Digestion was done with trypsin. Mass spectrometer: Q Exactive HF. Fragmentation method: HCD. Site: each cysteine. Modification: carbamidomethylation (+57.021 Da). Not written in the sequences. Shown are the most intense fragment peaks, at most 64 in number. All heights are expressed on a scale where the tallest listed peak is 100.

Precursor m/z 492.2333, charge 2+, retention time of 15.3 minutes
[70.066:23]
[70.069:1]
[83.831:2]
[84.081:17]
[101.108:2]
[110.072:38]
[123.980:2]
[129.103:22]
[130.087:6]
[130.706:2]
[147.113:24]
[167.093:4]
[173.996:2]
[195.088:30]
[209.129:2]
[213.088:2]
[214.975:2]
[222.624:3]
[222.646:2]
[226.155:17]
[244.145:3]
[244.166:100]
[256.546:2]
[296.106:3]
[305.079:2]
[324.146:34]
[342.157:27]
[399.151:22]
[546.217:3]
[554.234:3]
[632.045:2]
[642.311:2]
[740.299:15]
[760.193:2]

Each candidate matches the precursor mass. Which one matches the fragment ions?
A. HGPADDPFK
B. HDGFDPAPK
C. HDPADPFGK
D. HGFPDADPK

D fits best.

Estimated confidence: very strong, 99%
Assignments: 147.113 y1; 244.166 y2; 642.311 y6; 195.088 b2; 342.157 b3; 554.234 b5; 740.299 b7; 129.103 y1-H2O; 130.087 y1-NH3; 226.155 y2-H2O; 324.146 b3-H2O; 167.093 a2; 213.088 int. PD; 399.151 int. PDAD; 70.066 immonium P; 84.081 immonium K-NH3; 101.108 immonium K; 110.072 immonium H